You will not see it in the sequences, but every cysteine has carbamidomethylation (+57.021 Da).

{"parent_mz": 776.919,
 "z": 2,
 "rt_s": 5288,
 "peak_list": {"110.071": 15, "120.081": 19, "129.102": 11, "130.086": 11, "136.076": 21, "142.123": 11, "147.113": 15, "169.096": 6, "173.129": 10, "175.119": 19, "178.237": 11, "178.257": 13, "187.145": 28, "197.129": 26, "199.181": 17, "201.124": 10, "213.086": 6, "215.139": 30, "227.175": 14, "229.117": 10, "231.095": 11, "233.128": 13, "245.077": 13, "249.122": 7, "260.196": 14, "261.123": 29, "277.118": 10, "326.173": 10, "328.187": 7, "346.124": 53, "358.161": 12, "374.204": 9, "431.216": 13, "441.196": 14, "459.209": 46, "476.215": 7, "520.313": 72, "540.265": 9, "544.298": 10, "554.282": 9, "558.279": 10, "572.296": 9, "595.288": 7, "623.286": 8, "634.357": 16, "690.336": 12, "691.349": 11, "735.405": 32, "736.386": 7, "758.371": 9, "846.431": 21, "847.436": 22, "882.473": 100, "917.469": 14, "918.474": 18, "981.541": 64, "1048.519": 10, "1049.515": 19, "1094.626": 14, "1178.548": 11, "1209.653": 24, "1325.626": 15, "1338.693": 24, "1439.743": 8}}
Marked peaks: y7 = 882.473; y4 = 520.313; y8 = 981.541; int TED = 346.124; b4 = 459.209; y6 = 735.405; b2 = 215.139; int PY = 261.123; a2 = 187.145; b2-H2O = 197.129; y10 = 1209.653; y11 = 1338.693; Imm-Y = 136.076; Imm-F = 120.081; y5 = 634.357; y1 = 147.113; b4-H2O = 441.196; y9 = 1094.626; y2 = 260.196; a4 = 431.216; int PY-CO = 233.128; int ED = 245.077; int EDL = 358.161; y1-NH3 = 130.086; y1-H2O = 129.102; b3-H2O = 326.173; int DL = 229.117; a5 = 544.298; int DL-CO = 201.124; b5-H2O = 554.282; b5 = 572.296; y12 = 1439.743; int FT = 249.122; int TNPY = 476.215; int DLV = 328.187
Shortlist:
  ITEDLVFTNPYIK	99%
Molecular formula: C73H113N15O22 | Theoretical neutral mass: 1551.8185 Da | Bonds covered: 11 of 12 | Source protein: S-methyl-5-thioribose kinase (mtnK, A0A1J5JLA0) | Position in protein: 190-202 | Species: Neomoorella thermoacetica | Neutral mass: 1551.823 Da | Order not shown by the fragments: P10-Y11

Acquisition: Sample organism: Moorella thermoacetica ATCC 39073. The sample: strain: ATCC 39073. The digesting enzyme was trypsin. Setup: Orbitrap Fusion Lumos, HCD.